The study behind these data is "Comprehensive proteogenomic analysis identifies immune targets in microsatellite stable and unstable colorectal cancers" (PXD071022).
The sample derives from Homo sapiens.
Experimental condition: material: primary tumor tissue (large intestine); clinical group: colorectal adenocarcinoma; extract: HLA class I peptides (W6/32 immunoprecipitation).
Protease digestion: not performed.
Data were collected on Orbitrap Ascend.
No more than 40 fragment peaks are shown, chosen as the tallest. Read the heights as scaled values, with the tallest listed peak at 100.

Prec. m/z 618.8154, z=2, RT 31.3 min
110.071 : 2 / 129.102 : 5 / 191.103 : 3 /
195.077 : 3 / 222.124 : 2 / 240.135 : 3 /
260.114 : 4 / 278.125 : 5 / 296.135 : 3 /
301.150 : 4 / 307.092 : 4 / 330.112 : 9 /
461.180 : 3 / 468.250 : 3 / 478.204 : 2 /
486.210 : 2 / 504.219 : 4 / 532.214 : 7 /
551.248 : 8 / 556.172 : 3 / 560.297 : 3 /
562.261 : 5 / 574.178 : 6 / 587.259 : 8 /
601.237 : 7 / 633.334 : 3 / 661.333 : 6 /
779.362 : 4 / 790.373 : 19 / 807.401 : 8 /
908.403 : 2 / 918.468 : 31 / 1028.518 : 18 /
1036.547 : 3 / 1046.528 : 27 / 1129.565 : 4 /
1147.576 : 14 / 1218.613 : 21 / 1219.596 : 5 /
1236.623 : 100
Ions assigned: 1236.623 (prec), 918.468 (b7), 1046.528 (b8), 790.373 (b6), 1028.518 (b8-H2O), 1147.576 (b9), 661.333 (b5), 562.261 (b4), 1129.565 (b9-H2O), 301.150 (y3-H2O), 633.334 (a5), 191.103 (y2)
Best hit: REFEVEKQTA
Probability correct: 0.99
Modifications: none; Formula: C53H85N15O19; Monoisotopic mass: 1235.6146 Da; Precursor error: +1.3 ppm; Cleavages seen: 6 of 9; Protein's organism: Homo sapiens; Neutral mass: 1235.616 Da